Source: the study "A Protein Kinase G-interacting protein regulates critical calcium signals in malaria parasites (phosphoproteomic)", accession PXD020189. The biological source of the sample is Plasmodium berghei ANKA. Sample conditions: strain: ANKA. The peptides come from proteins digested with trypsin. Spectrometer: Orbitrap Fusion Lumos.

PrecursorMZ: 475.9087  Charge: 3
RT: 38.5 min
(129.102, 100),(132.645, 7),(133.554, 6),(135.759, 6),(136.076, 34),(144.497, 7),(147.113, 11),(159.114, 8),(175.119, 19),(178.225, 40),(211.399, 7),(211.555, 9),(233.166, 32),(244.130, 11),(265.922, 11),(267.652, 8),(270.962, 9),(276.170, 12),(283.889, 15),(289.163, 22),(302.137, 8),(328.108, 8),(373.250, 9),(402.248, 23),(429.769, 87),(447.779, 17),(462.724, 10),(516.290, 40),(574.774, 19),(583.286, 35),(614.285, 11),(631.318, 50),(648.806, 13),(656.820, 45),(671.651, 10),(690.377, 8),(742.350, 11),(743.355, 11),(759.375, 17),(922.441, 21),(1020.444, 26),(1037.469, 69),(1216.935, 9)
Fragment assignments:
1037.47  y8
631.32  y5
656.82  y10++
516.29  y4
583.29  y9++
136.08  imm(Y)
233.17  a2
1020.44  y8-NH3
402.25  y3
289.16  y2
922.44  y7
175.12  y1
574.77  y9-NH3++
759.38  y6
276.17  internal-FK
244.13  b4-NH3++
614.29  y5-NH3
742.35  y6-NH3
Putative IDs:
1) IFKDYQDNLNR - 99%
Modified residues: none
Calculated mass: 1424.7048 Da
Precursor mass error: -0.4 ppm
Protein: Liver stage antigen 3 (PBANKA_0316200, A0A509AHX0)
Location: 1460-1470
Species: Plasmodium berghei
Residues the ladder does not order: none